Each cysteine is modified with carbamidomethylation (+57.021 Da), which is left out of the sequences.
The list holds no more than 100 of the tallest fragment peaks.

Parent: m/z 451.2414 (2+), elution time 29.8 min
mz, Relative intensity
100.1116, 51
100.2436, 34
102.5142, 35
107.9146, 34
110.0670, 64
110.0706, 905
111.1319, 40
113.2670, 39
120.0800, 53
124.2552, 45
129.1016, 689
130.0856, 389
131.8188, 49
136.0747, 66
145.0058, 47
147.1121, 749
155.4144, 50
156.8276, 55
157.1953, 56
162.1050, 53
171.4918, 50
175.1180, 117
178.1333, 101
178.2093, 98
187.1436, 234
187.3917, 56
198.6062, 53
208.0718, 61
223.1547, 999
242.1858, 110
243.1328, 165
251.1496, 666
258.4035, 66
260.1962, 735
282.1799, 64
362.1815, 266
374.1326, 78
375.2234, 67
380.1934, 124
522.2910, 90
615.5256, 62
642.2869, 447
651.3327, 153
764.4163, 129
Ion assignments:
110.07: imm(H)
120.08: imm(F)
129.10: y1-H2O
130.09: y1-NH3
147.11: y1
223.15: a2
242.19: y2-H2O
243.13: IE internal
251.15: b2
260.20: y2
362.18: b3-H2O
375.22: y3
380.19: b3
522.29: y4
642.29: b5
651.33: y5
764.42: y6
Suggested sequence: HIEFDLK [99%]
PTMs: none
Molecular formula: C42H64N10O12
Monoisotopic mass: 900.4705 Da
Bonds covered: 6 of 6
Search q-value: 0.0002
Species: Flavobacterium johnsoniae
Precursor neutral mass: 900.468 Da

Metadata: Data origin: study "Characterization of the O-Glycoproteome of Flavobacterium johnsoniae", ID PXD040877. Sampled organism(s): Flavobacterium johnsoniae UW101. Sample details: strain: UW101; extract: SDS-PAGE gel bands, trypsin digest. The proteins were cleaved with trypsin. Acquired on Orbitrap Fusion Lumos.